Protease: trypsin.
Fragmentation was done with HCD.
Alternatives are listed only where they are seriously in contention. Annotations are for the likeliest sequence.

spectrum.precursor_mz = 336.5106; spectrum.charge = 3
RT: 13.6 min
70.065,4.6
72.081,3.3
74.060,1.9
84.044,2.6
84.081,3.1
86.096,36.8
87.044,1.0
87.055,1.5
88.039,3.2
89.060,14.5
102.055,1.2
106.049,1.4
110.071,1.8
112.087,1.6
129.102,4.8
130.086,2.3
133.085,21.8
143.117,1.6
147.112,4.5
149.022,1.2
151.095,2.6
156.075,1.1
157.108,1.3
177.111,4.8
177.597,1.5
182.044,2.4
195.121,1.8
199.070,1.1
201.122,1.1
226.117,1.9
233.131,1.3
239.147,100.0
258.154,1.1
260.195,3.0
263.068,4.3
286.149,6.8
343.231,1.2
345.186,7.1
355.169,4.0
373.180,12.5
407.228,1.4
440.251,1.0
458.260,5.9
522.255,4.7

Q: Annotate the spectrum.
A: 147.11 = y1 +K, 74.06 = y1²⁺, 260.20 = y2 +I, 407.23 = y3 +M(ox), 522.26 = y4 +D, 286.15 = b2 +RE, 373.18 = b3 +S, 129.10 = y1-H2O, 130.09 = y1-NH3, 343.23 = y3-CH4SO, 458.26 = y4-CH4SO, 355.17 = b3-H2O, 258.15 = a2, 345.19 = a3, 84.04 = imm(E-H2O), 84.08 = imm(K-NH3), 86.10 = imm(L/I), 88.04 = imm(D), 102.06 = imm(E), 112.09 = imm(R-NH3)

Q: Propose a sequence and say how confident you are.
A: RESLDM(ox)IK, 0.99